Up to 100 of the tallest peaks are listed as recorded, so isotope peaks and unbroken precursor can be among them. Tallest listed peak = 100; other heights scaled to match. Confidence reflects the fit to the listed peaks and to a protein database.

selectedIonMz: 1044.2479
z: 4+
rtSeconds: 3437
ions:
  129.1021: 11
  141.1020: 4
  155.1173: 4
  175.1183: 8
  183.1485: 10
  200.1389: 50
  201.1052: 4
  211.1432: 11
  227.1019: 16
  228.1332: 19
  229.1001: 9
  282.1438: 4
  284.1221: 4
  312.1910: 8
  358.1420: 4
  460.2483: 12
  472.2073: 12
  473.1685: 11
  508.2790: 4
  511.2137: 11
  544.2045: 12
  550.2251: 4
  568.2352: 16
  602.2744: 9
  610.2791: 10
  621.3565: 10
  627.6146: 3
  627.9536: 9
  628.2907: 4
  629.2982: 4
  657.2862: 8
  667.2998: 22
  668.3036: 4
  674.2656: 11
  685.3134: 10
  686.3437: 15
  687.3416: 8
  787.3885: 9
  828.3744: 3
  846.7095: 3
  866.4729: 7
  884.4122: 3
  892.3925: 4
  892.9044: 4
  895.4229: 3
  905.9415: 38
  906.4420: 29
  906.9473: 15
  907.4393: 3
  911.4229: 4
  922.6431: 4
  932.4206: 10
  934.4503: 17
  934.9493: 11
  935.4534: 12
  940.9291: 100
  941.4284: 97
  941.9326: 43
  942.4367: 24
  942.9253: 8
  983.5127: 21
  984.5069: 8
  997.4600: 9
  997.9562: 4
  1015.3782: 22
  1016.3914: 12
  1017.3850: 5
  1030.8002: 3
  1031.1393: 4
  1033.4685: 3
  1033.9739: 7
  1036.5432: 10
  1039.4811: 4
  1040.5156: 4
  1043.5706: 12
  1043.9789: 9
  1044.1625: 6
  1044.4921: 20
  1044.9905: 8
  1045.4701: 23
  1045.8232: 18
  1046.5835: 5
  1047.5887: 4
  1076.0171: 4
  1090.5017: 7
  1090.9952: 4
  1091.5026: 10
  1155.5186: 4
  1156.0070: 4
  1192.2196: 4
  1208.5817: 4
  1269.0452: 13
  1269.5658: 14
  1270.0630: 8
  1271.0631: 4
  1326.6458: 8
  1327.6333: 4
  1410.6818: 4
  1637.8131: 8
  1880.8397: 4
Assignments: 175.1183 [y1 +R], 472.2073 [y3 +C(+57.02)H], 674.2656 [y5 +SD], 1015.3782 [y8 +PED], 892.3925 [y16^2], 1880.8397 [y17 +P], 940.9291 [y17^2], 627.6146 [y17^3], 997.4600 [y18^2 +L], 1090.5017 [y20^2 +DA], 1269.0452 [y23^2 +PME], 228.1332 [b2 +NI], 602.2744 [b6], 828.3744 [b8 +PE], 1326.6458 [b13], 1637.8131 [b16 +PLT], 932.4206 [y17-NH3^2], 200.1389 [a2], 282.1438 [int PPS], 284.1221 [int PEG], 312.1910 [int PLT], 358.1420 [int PME], 473.1685 [int PMED], 544.2045 [int PMEDA], 657.2862 [int PMEDAL], 941.4284 [y17^2 iso1], 941.9326 [y17^2 iso2], 942.4367 [y17^2 iso3], 997.9562 [y18^2 iso1], 1090.9952 [y20^2 iso1], 1091.5026 [y20^2 iso2]
Possible identities:
1. NISGETPEGIKAEPLTPMEDALPPSLSGQAKPEDSDC(+57.02)HR - probable, 90%
Theoretical neutral mass: 4172.9631 Da
Source protein: HMG box transcription factor BBX (BBX, Q8WY36)
Organism: Homo sapiens
Stretches of unproven order: N1-I2, S3-T6, P7-E8, G9-E13, P14-T16, P17-E19, D20-A21, P24-K31, P32-D34, S35-D36, C37-H38

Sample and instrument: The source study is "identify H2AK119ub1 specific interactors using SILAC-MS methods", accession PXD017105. The sample analysed here came from Homo sapiens. Experimental condition: strain: HEK293T; material: nuclear extract pull-down; extract: mononucleosome pull-down, in-gel digest; bait: H2AK119ub1 mononucleosome and unmodified H2A mononucleosome mixed. Proteolysis was carried out with trypsin. The mass spectrometer used was Q Exactive, with HCD as the fragmentation method.